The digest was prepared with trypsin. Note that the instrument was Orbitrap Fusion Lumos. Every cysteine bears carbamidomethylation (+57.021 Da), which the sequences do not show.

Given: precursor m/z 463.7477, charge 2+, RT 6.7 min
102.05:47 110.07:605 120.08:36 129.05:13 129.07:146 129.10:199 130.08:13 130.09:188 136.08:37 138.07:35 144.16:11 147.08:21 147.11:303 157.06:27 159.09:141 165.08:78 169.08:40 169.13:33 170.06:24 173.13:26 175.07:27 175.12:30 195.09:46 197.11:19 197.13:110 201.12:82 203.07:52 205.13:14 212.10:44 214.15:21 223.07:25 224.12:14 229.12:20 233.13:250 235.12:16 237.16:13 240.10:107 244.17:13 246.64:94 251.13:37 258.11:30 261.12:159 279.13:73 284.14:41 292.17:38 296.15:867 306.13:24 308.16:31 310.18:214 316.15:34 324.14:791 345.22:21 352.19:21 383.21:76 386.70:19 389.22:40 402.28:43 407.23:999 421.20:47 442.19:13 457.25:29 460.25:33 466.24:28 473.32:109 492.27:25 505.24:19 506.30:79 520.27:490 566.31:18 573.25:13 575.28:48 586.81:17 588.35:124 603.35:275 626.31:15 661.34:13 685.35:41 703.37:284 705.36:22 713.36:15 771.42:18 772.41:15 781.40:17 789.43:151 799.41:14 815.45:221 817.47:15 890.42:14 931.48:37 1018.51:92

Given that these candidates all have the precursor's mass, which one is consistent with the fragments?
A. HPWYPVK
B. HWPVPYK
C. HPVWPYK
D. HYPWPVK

Candidate B.

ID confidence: 99%
Ion assignments:
y1: 147.11
y2: 310.18
y3: 407.23
y4: 506.30
y5: 603.35
y6: 789.43
b2: 324.14
b3: 421.20
b4: 520.27
y1-H2O: 129.10
y1-NH3: 130.09
y2-H2O: 292.17
y3-H2O: 389.22
y6-NH3++: 386.70
b2-H2O: 306.13
a2: 296.15
a4: 492.27
internal-PV-CO: 169.13
internal-PV: 197.13
internal-PY-CO: 233.13
internal-PY: 261.12
internal-WP: 284.14
internal-WPV: 383.21
internal-PVPY: 457.25
imm H: 110.07
imm Y: 136.08
imm W: 159.09